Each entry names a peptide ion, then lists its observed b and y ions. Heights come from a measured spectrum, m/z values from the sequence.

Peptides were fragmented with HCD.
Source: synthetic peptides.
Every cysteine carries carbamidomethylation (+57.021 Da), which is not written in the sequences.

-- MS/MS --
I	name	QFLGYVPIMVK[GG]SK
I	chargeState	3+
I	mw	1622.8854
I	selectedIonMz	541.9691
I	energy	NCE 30
# m/z (Th)	int	ion
147.113	4	y(1)
234.145	7	y(2)
276.134	4	b(2)
288.179	1	y(4)^2+
353.699	4	y(5)^2+
389.218	5	b(3)
446.240	5	b(4)
458.768	73	y(7)^2+
476.283	30	y(3)
508.302	3	y(8)^2+
575.351	40	y(4)
609.303	25	b(5)
706.392	100	y(5)
708.372	42	b(6)
805.424	4	b(7)
819.476	25	y(6)
916.528	55	y(7)
918.508	8	b(8)

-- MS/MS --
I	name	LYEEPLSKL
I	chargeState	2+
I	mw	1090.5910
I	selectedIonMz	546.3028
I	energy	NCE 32
# m/z (Th)	int	ion
132.102	8	y(1)
260.197	19	y(2)
277.155	41	b(2)
279.186	5	y(5)^2+
347.229	30	y(3)
406.197	11	b(3)
460.313	5	y(4)
480.755	1	b(8)^2+
489.761	4	y(8)^2+
535.240	4	b(4)
557.366	100	y(5)
632.293	3	b(5)
686.408	16	y(6)
815.451	67	y(7)
960.504	3	b(8)
978.514	38	y(8)

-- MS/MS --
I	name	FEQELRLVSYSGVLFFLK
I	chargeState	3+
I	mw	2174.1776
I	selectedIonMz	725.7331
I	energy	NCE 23
# m/z (Th)	int	ion
147.113	13	y(1)
260.197	5	y(2)
277.118	61	b(2)
402.206	8	b(6)^2+
405.177	5	b(3)
407.265	16	y(3)
458.748	39	b(7)^2+
508.282	53	b(8)^2+
534.219	5	b(4)
537.305	24	y(9)^2+
554.334	24	y(4)
580.821	8	y(10)^2+
633.330	5	b(10)^2+
647.304	5	b(5)
667.418	34	y(5)
676.846	37	b(11)^2+
705.357	8	b(12)^2+
754.891	13	b(13)^2+
766.486	5	y(6)
803.405	13	b(6)
811.433	16	b(14)^2+
821.490	18	y(14)^2+
823.508	55	y(7)
886.011	26	y(15)^2+
910.540	63	y(8)
916.489	21	b(7)
950.041	100	y(16)^2+
1014.562	16	y(17)^2+
1015.043	21	b(17)^2+
1015.557	45	b(8)
1073.603	13	y(9)
1160.635	76	y(10)

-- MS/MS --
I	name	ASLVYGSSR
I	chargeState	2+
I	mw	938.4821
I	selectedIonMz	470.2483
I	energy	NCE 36
# m/z (Th)	int	ion
159.076	6	b(2)
175.119	10	y(1)
262.151	3	y(2)
272.160	7	b(3)
349.183	3	y(3)
406.204	35	y(4)
569.268	100	y(5)
668.336	40	y(6)
781.420	8	y(7)
868.452	2	y(8)

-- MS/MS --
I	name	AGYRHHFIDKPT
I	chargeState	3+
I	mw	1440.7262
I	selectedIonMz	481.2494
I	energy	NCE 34
# m/z (Th)	int	ion
120.066	12	y(1)
129.066	4	b(2)
217.118	100	y(2)
293.148	3	b(5)^2+
345.213	6	y(3)
360.700	2	y(6)^2+
361.678	38	b(6)^2+
429.229	9	y(7)^2+
435.212	39	b(7)^2+
448.230	32	b(4)
460.240	7	y(4)
491.754	10	b(8)^2+
497.759	3	y(8)^2+
549.267	41	b(9)^2+
573.324	10	y(5)
585.289	49	b(5)
613.315	15	b(10)^2+
685.852	2	y(11)^2+
720.393	8	y(6)
722.348	28	b(6)
869.417	7	b(7)
982.501	3	b(8)
1097.528	5	b(9)

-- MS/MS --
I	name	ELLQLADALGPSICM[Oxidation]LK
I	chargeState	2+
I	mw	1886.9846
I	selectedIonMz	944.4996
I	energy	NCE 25
# m/z (Th)	int	ion
147.113	3	y(1)
243.134	10	b(2)
260.197	2	y(2)
356.218	6	b(3)
407.232	3	y(3)
484.277	16	b(4)
567.263	15	y(4)
597.361	14	b(5)
668.398	11	b(6)
680.347	3	y(5)
766.894	6	y(14)^2+
767.379	4	y(6)
783.425	9	b(7)
823.436	5	y(15)^2+
854.462	22	b(8)
864.432	41	y(7)
921.453	100	y(8)
967.546	17	b(9)
1024.567	9	b(10)
1034.537	29	y(9)
1105.574	16	y(10)
1220.601	28	y(11)
1291.638	32	y(12)
1404.723	14	y(13)
1532.781	3	y(14)

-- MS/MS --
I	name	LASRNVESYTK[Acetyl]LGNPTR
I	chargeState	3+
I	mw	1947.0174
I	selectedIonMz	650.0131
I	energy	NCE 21
# m/z (Th)	int	ion
175.119	2	y(1)
272.160	1	b(3)
329.188	6	y(6)^2+
373.219	24	y(3)
385.711	1	b(7)^2+
414.240	8	y(7)^2+
429.227	2	b(8)^2+
464.764	16	y(8)^2+
487.262	19	y(4)
510.759	5	b(9)^2+
544.284	100	y(5)
546.296	8	y(9)^2+
561.283	9	b(10)^2+
589.812	3	y(10)^2+
641.373	3	b(6)
646.336	35	b(11)^2+
654.333	1	y(11)^2+
657.368	53	y(6)
702.878	25	b(12)^2+
703.867	4	y(12)^2+
731.388	10	b(13)^2+
770.416	8	b(7)
788.410	8	b(14)^2+
827.473	20	y(7)
857.448	8	b(8)
882.455	4	y(15)^2+
887.460	1	b(16)^2+
917.974	1	y(16)^2+
928.521	12	y(8)
1020.511	13	b(9)
1121.559	9	b(10)
1178.616	2	y(10)
1291.664	7	b(11)

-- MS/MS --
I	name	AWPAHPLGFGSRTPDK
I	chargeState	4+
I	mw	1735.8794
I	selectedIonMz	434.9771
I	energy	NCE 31
# m/z (Th)	int	ion
147.113	19	y(1)
258.124	34	b(2)
262.140	3	y(2)
359.193	4	y(3)
380.701	3	y(7)^2+
392.212	7	y(11)^3+
437.898	37	y(12)^3+
454.235	2	y(8)^2+
460.240	1	y(4)
461.577	4	y(13)^3+
482.746	13	y(9)^2+
493.928	46	y(14)^3+
539.288	13	y(10)^2+
587.814	100	y(11)^2+
656.344	11	y(12)^2+
691.862	6	y(13)^2+
703.373	4	y(6)
760.395	13	y(7)
907.463	4	y(8)
964.485	35	y(9)
1077.569	10	y(10)
1174.621	6	y(11)

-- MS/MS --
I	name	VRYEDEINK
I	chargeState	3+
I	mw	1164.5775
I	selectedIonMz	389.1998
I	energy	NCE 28
# m/z (Th)	int	ion
147.113	31	y(1)
187.624	5	y(3)^2+
210.124	2	b(3)^2+
256.177	64	b(2)
261.156	100	y(2)
274.645	14	b(4)^2+
309.658	2	y(5)^2+
332.158	11	b(5)^2+
374.180	3	y(6)^2+
374.240	67	y(3)
396.680	2	b(6)^2+
419.240	32	b(3)
503.282	31	y(4)
533.762	34	y(8)^2+
548.283	41	b(4)
618.309	33	y(5)
663.310	61	b(5)
747.352	4	y(6)
792.352	29	b(6)
905.436	2	b(7)

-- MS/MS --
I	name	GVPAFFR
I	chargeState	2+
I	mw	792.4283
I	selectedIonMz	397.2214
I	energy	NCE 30
# m/z (Th)	int	ion
157.097	9	b(2)
175.119	7	y(1)
319.176	100	y(5)^2+
322.187	6	y(2)
469.256	53	y(3)
540.293	78	y(4)
637.346	59	y(5)

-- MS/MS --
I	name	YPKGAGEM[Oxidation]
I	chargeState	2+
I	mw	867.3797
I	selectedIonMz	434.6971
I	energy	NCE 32
# m/z (Th)	int	ion
166.053	100	y(1)
261.123	11	b(2)
295.096	3	y(2)
352.117	6	y(3)
352.174	3	b(7)^2+
353.165	36	y(7)^2+
389.218	7	b(3)
423.154	6	y(4)
446.240	3	b(4)
480.176	15	y(5)
517.277	4	b(5)
574.298	13	b(6)
608.271	28	y(6)
703.341	33	b(7)
705.324	74	y(7)

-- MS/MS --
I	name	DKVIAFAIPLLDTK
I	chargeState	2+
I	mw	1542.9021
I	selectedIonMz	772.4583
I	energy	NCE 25
# m/z (Th)	int	ion
244.129	44	b(2)
248.160	25	y(2)
343.198	69	b(3)
363.187	12	y(3)
456.282	56	b(4)
527.319	50	b(5)
674.387	31	b(6)
686.408	88	y(6)
714.945	12	y(13)^2+
745.424	25	b(7)
799.492	38	y(7)
858.508	44	b(8)
870.529	56	y(8)
1017.598	81	y(9)
1088.635	100	y(10)
1201.719	88	y(11)
1296.756	12	b(12)
1300.787	38	y(12)

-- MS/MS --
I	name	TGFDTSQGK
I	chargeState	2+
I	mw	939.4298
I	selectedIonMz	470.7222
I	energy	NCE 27
# m/z (Th)	int	ion
147.113	3	y(1)
159.076	51	b(2)
204.134	25	y(2)
306.145	15	b(3)
391.688	20	y(7)^2+
520.273	1	y(5)
635.299	100	y(6)
782.368	66	y(7)
839.389	50	y(8)